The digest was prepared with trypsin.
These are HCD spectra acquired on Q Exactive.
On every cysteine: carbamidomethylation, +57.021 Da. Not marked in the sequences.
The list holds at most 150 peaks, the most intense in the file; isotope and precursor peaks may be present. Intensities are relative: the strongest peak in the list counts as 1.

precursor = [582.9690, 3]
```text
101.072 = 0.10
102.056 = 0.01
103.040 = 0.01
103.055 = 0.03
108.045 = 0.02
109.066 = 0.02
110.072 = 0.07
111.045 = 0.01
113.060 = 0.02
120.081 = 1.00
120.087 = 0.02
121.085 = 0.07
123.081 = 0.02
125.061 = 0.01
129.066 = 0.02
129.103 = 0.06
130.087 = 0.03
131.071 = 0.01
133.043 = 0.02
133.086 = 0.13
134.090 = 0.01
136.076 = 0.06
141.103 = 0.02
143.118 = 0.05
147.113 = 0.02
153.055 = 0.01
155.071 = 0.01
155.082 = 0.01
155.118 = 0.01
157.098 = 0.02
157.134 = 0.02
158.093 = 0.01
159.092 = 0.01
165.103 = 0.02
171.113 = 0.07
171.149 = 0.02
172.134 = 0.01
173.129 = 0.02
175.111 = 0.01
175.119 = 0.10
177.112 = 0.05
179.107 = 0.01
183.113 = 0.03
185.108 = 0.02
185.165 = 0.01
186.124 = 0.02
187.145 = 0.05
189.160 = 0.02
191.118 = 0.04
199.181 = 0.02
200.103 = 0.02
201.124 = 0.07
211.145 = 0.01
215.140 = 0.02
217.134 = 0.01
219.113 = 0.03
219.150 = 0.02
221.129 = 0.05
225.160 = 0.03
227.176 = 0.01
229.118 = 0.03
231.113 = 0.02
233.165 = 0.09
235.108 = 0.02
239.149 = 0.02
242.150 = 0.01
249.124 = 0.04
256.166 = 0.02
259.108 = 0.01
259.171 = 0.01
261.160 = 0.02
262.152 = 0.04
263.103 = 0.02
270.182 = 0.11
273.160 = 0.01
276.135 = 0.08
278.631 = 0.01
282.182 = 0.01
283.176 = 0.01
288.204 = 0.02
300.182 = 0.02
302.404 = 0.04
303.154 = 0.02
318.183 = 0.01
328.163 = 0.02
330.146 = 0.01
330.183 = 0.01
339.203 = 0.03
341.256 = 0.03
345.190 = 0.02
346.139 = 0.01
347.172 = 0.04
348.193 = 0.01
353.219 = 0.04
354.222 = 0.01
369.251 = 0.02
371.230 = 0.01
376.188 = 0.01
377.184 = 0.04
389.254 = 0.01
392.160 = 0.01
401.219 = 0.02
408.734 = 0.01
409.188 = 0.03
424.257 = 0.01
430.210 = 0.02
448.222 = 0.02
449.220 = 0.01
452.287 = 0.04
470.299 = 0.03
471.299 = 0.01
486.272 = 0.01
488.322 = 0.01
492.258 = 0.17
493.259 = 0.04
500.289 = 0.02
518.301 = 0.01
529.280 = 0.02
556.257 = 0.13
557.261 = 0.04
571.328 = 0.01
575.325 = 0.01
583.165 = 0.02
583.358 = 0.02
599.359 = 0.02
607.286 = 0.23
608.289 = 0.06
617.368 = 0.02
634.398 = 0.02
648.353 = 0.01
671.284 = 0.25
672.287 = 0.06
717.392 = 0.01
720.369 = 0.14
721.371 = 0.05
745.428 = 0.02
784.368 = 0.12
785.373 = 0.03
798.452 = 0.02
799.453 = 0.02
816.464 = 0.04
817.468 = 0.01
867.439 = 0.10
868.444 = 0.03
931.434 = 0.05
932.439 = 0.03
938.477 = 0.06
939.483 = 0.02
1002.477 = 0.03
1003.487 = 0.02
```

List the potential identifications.
LGVVTFQAFIDFM(ox)SR - high, 99%

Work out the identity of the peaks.
101.072 (imm(Q)), 120.081 (imm(F)), 121.085 (imm(F) iso1), 129.103 (internal GV-CO), 143.118 (a2), 157.098 (internal GV), 158.093 (y1-NH3), 171.113 (b2), 173.129 (internal VT-CO), 175.119 (y1), 183.113 (internal VT-H2O), 191.118 (internal AF-CO), 200.103 (internal QA), 201.124 (internal VT), 219.113 (internal AF), 221.129 (internal TF-CO), 229.118 (internal ID), 231.113 (internal TF-H2O), 233.165 (internal FI-CO), 235.108 (internal DF-CO), 249.124 (internal TF), 256.166 (internal GVV), 261.160 (internal FI), 262.152 (y2), 263.103 (internal DF), 270.182 (b3), 276.135 (internal FQ), 278.631 (y4 2+), 330.183 (internal VTF-H2O), 341.256 (a4), 345.190 (y3-CH4SO), 347.172 (internal FQA), 348.193 (internal VTF), 369.251 (b4), 376.188 (internal FID), 377.184 (internal TFQ), 392.160 (y3-NH3), 409.188 (y3), 448.222 (internal TFQA), 452.287 (b5-H2O), 470.299 (b5), 471.299 (b5 iso1), 492.258 (y4-CH4SO), 493.259 (y4-CH4SO iso1), 556.257 (y4), 557.261 (y4 iso1), 599.359 (b6-H2O), 607.286 (y5-CH4SO), 608.289 (y5-CH4SO iso1), 617.368 (b6), 671.284 (y5), 672.287 (y5 iso1), 720.369 (y6-CH4SO), 721.371 (y6-CH4SO iso1), 745.428 (b7), 784.368 (y6), 785.373 (y6 iso1), 798.452 (b8-H2O), 799.453 (b8-H2O iso1), 816.464 (b8), 817.468 (b8 iso1), 867.439 (y7-CH4SO), 868.444 (y7-CH4SO iso1), 931.434 (y7), 932.439 (y7 iso1), 938.477 (y8-CH4SO), 939.483 (y8-CH4SO iso1), 1002.477 (y8), 1003.487 (y8 iso1)

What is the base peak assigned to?
The signal at m/z 120.081 is annotated imm(F): the immonium ion of phenylalanine.

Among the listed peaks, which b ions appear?
b2, b3, b4, b5, b6, b7 and b8.